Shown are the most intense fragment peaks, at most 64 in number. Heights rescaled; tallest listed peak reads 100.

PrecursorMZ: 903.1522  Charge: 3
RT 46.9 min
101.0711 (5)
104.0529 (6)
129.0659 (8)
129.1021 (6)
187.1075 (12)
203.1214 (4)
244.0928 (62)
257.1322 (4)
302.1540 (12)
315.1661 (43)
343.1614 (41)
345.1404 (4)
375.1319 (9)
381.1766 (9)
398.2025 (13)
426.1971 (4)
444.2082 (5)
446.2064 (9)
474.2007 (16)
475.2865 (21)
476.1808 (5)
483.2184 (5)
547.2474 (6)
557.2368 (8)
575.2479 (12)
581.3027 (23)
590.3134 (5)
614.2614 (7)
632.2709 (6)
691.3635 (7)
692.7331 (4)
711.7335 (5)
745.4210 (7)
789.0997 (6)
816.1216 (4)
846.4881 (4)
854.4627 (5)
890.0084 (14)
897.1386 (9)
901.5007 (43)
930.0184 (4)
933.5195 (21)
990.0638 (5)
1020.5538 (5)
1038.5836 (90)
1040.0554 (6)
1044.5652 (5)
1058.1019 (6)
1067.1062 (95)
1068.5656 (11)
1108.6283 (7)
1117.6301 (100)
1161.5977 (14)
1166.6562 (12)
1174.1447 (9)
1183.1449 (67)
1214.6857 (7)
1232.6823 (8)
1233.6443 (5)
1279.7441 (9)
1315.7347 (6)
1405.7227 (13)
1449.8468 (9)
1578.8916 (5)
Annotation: 101.0711 = a2, 104.0529 = immonium M, 129.0659 = b2, 129.1021 = y1-H2O, 244.0928 = b3, 315.1661 = a4, 343.1614 = b4, 446.2064 = a5, 474.2007 = b5, 475.2865 = y5, 557.2368 = b6-H2O, 575.2479 = b6, 590.3134 = y6, 614.2614 = b7-H2O, 632.2709 = b7, 691.3635 = y7, 846.4881 = y16 2+, 890.0084 = y17 2+, 897.1386 = precursor-H2O 3+, 901.5007 = y9, 933.5195 = y18 2+, 990.0638 = y19 2+, 1020.5538 = y10-H2O, 1038.5836 = y20 2+, 1058.1019 = y21-H2O 2+, 1067.1062 = y21 2+, 1108.6283 = y22-H2O 2+, 1117.6301 = y22 2+, 1166.6562 = y11, 1174.1447 = y23-H2O 2+, 1183.1449 = y23 2+, 1232.6823 = y24 2+, 1279.7441 = y12, 1449.8468 = y14, 1578.8916 = y15
Best hit: GADVMTGPLSSIEGLLKHPLTDSGLAK [confident, 99%]
Mods: none; Elemental formula: C118H199N31O39S; Theoretical neutral mass: 2706.4262 Da; Intensity explained: 78%; Bonds covered: 18 of 26; Organism: Cellulophaga lytica; Neutral mass: 2706.435 Da; Termini: one end was not made by the enzyme; Stretches of unproven order: G1-A2, G14-L15, K17-H18, P19-L20, S23-K27

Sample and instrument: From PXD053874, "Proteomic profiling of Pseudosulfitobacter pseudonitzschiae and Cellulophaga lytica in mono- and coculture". Species in the dataset: Cellulophaga lytica and Pseudosulfitobacter pseudonitzschiae. Experimental condition: material: cells from agar colonies; medium: RMAR agar (1.2% agar). The proteins had been digested by trypsin. Fragmentation: HCD; instrument: Orbitrap Exploris 480.